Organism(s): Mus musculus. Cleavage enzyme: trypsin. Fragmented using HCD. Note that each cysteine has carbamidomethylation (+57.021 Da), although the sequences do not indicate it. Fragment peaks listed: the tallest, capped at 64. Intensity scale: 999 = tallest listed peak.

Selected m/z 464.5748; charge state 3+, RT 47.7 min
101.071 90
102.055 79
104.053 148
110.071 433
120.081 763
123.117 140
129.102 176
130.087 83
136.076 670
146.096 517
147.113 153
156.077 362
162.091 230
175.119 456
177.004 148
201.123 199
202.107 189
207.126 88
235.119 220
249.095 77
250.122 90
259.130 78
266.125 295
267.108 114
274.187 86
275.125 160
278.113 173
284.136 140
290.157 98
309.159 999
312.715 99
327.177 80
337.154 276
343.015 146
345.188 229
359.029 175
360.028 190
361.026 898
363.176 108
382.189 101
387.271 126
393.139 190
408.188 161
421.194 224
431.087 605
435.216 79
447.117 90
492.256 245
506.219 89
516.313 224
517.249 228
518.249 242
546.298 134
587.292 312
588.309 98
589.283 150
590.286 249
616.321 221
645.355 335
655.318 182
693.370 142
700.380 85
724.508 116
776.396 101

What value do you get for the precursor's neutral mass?
Evaluating 3 × (m/z − 1.00728) gives 1390.703 Da.

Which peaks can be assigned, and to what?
[(175.119, "y1"), (110.071, "Imm-H"), (645.355, "y5"), (517.249, "b4"), (516.313, "y4"), (616.321, "b5"), (275.125, "b2"), (104.053, "Imm-M"), (387.271, "y3"), (776.396, "y6"), (250.122, "b4-H2O²⁺"), (274.187, "y2"), (102.055, "Imm-E"), (259.130, "b4²⁺")]

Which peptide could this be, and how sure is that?
HHLEVMEELVR (99%)